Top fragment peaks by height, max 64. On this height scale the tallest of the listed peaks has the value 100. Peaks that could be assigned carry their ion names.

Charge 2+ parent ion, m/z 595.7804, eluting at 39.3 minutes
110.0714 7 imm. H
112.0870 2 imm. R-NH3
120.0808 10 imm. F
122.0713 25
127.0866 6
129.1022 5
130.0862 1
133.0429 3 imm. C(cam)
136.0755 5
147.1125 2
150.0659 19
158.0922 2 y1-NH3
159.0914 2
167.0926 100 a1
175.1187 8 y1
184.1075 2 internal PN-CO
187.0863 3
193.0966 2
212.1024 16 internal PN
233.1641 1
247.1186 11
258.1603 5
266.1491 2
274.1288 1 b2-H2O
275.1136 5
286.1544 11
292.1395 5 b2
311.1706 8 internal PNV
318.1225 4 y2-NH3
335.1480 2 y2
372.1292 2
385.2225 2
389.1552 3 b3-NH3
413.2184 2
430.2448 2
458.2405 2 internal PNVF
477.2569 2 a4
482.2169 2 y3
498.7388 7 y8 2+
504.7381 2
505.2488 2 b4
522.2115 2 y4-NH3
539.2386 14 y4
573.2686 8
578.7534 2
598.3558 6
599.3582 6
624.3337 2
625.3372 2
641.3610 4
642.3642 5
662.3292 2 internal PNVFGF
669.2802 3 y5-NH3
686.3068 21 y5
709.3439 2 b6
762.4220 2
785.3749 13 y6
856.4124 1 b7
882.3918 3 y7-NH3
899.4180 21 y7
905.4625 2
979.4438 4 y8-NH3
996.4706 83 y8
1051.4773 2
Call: (+57.02)-HPNVFGFC(+57.02)R (confidence 50%); else H(+57.02)PNVFGFC(+57.02)R (confidence 35%)
The peaks do not settle the modification site.
Protein's organism: Homo sapiens
Precursor neutral mass: 1189.546 Da

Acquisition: Taxon: Homo sapiens. The sample: material: brain tumor tissue lysate; treatment: immunoprecipitation with anti-ANXA2 antibody; extract: ANXA2 immunoprecipitate, SDS-PAGE separated. Digestion: trypsin. Acquired on Q Exactive with HCD.